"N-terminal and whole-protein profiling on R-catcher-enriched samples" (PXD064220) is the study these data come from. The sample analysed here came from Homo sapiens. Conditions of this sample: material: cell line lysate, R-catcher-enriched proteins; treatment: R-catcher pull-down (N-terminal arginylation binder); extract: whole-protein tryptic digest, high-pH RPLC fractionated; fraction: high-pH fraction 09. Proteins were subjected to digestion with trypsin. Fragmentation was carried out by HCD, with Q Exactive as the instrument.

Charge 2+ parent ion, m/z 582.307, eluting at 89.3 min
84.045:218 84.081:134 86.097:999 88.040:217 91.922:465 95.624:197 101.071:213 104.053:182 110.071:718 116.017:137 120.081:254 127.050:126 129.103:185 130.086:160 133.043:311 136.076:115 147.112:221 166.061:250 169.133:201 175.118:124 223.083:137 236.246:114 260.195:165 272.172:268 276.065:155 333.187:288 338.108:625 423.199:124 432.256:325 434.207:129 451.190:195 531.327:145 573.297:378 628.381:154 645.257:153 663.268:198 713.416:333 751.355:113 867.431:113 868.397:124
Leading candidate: (+27.99)-HGDLPDIQIK, probability 90%
Share of listed intensity explained: 58% | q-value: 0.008 | Measured neutral mass: 1162.599 Da
Interpreted peaks: y1 at 147.112; y2 at 260.195; y6 at 713.416; b1 at 166.061; b2 at 223.083; b3 at 338.108; b4 at 451.190; b6 at 663.268; y1-H2O at 129.103; y1-NH3 at 130.086; b6-H2O at 645.257; a4 at 423.199; precursor-H2O++ at 573.297; imm Q-NH3 at 84.045; imm K-NH3 at 84.081; imm L/I at 86.097; imm D at 88.040; imm Q at 101.071; imm H at 110.071